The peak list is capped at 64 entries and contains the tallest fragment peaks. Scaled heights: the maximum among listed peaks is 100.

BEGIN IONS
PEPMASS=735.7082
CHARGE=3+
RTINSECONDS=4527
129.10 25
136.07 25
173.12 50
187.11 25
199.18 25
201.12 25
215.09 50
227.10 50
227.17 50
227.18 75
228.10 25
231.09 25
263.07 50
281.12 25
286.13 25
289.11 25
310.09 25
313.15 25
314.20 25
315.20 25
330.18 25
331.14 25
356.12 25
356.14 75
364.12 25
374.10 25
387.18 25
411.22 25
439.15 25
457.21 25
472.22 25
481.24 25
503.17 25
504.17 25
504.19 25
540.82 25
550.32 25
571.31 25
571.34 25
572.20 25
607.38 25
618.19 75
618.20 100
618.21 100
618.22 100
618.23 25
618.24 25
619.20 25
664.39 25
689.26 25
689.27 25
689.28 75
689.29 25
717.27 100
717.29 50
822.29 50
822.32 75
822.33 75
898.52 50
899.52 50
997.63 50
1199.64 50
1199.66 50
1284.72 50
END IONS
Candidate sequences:
1. ILSLKDVEVTEGVPEEM(+15.99)DVS (0.90)
Modifications: oxidation on M17; Theoretical neutral mass: 2204.0770 Da; Error: +11.7 ppm; Backbone bonds with an ion: 5 of 19; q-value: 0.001; Source protein: Proteasome subunit beta (CHLRE_10g424400v5, A8ICB3); Residues: 251-270; Taxon: Chlamydomonas reinhardtii; Order taken from the database: L4-E8, V9-G12, P14-S20
Peak identities: 227.18 (b2) | 822.32 (y7) | 898.52 (b8) | 899.52 (b8+i) | 1284.72 (b12) | 187.11 (y2-H2O) | 199.18 (a2) | 314.20 (b3) | 540.82 (b10-H2O²⁺)

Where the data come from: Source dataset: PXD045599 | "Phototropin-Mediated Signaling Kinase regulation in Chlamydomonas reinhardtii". The sample was taken from Chlamydomonas reinhardtii. Digestion enzyme: trypsin. Instrument for these spectra: TripleTOF 5600.